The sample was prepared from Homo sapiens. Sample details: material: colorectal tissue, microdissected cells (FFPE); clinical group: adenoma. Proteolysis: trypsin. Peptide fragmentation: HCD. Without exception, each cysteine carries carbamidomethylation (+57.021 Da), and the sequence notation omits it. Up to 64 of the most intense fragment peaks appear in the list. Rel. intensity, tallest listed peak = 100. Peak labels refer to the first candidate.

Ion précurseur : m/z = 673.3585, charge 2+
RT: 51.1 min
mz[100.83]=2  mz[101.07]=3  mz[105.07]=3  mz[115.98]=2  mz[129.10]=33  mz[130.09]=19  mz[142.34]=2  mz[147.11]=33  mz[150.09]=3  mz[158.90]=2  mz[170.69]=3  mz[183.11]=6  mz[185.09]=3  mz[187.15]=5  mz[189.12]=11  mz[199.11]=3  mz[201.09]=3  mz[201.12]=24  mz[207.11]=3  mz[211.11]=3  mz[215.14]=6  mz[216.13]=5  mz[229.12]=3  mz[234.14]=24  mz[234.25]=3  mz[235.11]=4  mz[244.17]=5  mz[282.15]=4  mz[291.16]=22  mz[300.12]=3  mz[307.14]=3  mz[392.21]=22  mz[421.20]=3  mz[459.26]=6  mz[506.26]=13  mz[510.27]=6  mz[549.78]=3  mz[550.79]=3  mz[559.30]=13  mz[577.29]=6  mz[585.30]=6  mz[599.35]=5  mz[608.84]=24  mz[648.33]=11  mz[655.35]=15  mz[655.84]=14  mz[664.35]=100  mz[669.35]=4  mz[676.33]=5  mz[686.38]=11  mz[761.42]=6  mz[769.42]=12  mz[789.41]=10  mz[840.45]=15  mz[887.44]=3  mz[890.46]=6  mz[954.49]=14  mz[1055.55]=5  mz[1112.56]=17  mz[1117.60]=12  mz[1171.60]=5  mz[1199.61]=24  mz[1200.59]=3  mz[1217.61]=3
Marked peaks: 147.11 -> y1 +K, 234.14 -> y2 +S, 291.16 -> y3 +G, 392.21 -> y4 +T, 506.26 -> y5 +N, 577.29 -> y6 +A, 648.33 -> y7 +A, 761.42 -> y8 +L, 459.26 -> y9^2+ +R, 1117.60 -> y11 +AE, 559.30 -> y11^2+, 608.84 -> y12^2+ +V, 229.12 -> b2 +EV, 585.30 -> b5 +AER, 769.42 -> b7 +LA, 840.45 -> b8 +A, 954.49 -> b9 +N, 1055.55 -> b10 +T, 1112.56 -> b11 +G, 1199.61 -> b12 +S, 129.10 -> y1-18, 130.09 -> y1-17, 216.13 -> y2-18, 550.79 -> y11-17^2+, 211.11 -> b2-18, 282.15 -> b3-18, 201.12 -> a2, 1171.60 -> a12, 664.35 -> precursor-18^2+, 201.09 -> int(AE)
Top hit: EVAERLAANTGSK
Assignment confidence: 0.99
Not ruled out: none
PTMs: none; Monoisotopic mass: 1344.6997 Da; Precursor error: +2.0 ppm; Bond coverage: 11 of 12; From protein: Dimethyladenosine transferase 1, mitochondrial (TFB1M, Q8WVM0); Protein positions: 179-191; Species: Homo sapiens